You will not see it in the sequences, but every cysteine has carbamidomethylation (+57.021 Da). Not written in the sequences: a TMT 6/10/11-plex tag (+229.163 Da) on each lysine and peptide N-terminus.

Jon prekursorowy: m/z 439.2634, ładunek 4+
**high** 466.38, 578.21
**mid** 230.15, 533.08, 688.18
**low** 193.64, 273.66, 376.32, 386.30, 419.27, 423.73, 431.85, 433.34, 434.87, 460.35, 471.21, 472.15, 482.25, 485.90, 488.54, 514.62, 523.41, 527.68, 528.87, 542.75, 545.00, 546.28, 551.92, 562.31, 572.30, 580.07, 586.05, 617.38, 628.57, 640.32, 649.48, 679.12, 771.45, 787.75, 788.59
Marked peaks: 376.32 is y(1) | 466.38 is y(6)²⁺ | 523.41 is y(7)²⁺ | 580.07 is y(8)²⁺ | 628.57 is y(9)²⁺ | 386.30 is b(1) | 193.64 is b(1)²⁺
Candidate sequences:
* RLPLNFLSGEK plus a sodium ion in place of a proton (+21.982 Da), site not determined	90%
Source protein: N-alpha-acetyltransferase 15, NatA auxiliary subunit (NAA15, Q9BXJ9); Protein positions: 295-305; Protein's organism: Homo sapiens

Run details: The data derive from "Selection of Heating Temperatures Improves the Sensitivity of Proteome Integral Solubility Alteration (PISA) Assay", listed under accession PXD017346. Organism of origin: Homo sapiens. Sample details: material: cell line lysate. Enzyme: trypsin. Mass spectrometer Orbitrap Fusion, fragmentation CID. MS2 resolution: low (0.5 m/z tolerance).